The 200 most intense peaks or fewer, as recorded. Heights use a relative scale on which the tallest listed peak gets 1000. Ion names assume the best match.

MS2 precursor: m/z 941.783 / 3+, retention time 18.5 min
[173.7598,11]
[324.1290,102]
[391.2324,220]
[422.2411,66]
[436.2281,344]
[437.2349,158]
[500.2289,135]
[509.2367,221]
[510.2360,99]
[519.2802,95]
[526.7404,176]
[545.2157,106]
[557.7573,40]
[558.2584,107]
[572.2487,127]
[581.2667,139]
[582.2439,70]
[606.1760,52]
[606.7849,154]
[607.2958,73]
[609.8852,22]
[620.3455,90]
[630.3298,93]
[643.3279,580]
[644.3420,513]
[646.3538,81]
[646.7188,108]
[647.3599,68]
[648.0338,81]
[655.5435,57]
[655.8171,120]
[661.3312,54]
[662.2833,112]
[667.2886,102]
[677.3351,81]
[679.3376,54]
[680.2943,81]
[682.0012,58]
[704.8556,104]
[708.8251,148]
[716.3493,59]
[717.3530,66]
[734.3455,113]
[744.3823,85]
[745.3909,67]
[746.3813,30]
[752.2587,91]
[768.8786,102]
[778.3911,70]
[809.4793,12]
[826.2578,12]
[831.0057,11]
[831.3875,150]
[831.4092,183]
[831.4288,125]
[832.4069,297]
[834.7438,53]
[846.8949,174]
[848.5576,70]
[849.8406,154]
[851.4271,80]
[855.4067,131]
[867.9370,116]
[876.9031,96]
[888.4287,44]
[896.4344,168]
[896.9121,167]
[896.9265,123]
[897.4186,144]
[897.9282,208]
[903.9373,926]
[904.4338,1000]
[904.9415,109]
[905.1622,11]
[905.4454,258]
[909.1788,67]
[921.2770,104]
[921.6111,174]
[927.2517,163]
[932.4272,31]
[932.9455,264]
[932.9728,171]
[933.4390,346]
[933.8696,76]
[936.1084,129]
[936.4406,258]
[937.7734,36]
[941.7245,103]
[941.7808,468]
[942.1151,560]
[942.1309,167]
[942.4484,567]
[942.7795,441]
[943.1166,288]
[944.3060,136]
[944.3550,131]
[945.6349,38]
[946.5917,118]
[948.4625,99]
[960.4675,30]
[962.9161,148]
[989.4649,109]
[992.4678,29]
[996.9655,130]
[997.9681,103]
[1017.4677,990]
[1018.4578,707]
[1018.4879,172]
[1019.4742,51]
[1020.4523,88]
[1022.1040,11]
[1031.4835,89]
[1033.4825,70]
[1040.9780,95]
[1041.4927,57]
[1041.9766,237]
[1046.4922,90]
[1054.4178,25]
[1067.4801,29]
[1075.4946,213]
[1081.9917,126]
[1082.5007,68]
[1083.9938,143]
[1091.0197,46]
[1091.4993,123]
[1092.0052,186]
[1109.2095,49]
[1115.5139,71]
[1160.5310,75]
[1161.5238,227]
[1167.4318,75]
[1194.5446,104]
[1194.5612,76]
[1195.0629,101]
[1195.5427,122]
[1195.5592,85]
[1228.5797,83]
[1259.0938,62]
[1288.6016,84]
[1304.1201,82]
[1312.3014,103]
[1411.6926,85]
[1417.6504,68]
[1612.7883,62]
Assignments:
| m/z | ion |
|---|---|
| 643.3279 | y_6 |
| 744.3823 | y_7 +T |
| 831.4288 | y_8 +S |
| 960.4675 | y_9 +E |
| 1031.4835 | y_10 +A |
| 1160.5310 | y_11 +E |
| 1288.6016 | y_12 +Q |
| 708.8251 | y_13^2+ +Q |
| 1612.7883 | y_15 +PV |
| 855.4067 | y_16^2+ +P |
| 903.9373 | y_17^2+ +P |
| 1194.5612 | y_24^2+ |
| 436.2281 | b_4 |
| 677.3351 | b_7 +PGS |
| 734.3455 | b_8 +G |
| 831.4092 | b_9 +P |
| 888.4287 | b_10 +G |
| 1017.4677 | b_11 +E |
| 509.2367 | b_11^2+ |
| 557.7573 | b_12^2+ +P |
| 832.4069 | b_17^2+ |
| 896.9121 | b_18^2+ +E |
| 932.4272 | b_19^2+ +A |
| 996.9655 | b_20^2+ +E |
| 1091.0197 | b_22^2+ +ST |
| 572.2487 | y_11-NH3^2+ |
| 846.8949 | y_16-NH3^2+ |
| 716.3493 | b_8-H2O |
| 500.2289 | b_11-H2O^2+ |
| 1194.5446 | b_13-NH3 |
| 1081.9917 | b_22-H2O^2+ |
| 1195.5427 | b_24-NH3^2+ |
| 936.1084 | prec-NH3^3+ |
| 941.7808 | prec^3+ |
| 391.2324 | int PPPV |
| 679.3376 | int PPVQQE |
| 437.2349 | b_4 isotope |
| 745.3909 | y_7 isotope |
| 897.4186 | b_18^2+ isotope |
| 897.9282 | b_18^2+ 2nd isotope |
| 904.4338 | y_17^2+ isotope |
| 904.9415 | y_17^2+ 2nd isotope |
| 936.4406 | prec-NH3^3+ isotope |
| 942.1151 | prec^3+ isotope |
| 942.4484 | prec^3+ 2nd isotope |
| 942.7795 | prec^3+ 3rd isotope |
| 1082.5007 | b_22-H2O^2+ isotope |
| 1195.0629 | y_24^2+ isotope |
| 1195.5592 | y_24^2+ 2nd isotope |
Interpretation: HVAQPGSGPGEPPPVQQEAESTPEAQAK (prob. 0.90)
Elemental formula: C120H187N35O44 | Calculated mass: 2822.3471 Da | Explained intensity: 50% | Bonds covered: 16 of 27 | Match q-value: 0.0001 | Residues the ladder does not order: H1-Q4, P5-S7, P14-V15, P23-K28

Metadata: Recorded for this sample: organism: Macaca fascicularis; material: sperm. Proteins were digested with trypsin. Source instrument: timsTOF Pro.